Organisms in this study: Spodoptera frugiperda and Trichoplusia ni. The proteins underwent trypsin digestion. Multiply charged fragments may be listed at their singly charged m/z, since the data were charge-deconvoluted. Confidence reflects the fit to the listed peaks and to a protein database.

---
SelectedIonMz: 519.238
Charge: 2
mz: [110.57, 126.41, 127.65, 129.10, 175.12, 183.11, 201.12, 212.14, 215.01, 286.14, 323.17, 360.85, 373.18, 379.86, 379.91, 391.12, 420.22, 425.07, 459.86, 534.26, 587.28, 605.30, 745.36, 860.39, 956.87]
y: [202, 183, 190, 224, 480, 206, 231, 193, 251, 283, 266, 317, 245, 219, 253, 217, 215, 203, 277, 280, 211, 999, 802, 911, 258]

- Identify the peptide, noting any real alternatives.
  IDGM(ox)ANSASR 99%

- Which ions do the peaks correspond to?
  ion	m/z
y1	175.12
a2	201.12
b3	286.14
y4	420.22
y5	534.26
y6	605.30
y9-64	860.39

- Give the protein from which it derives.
  SFRICE_028572 (SFRICE_028572, A0A2H1VKT9, Spodoptera frugiperda), residues 123 to 132.

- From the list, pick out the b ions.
  b3.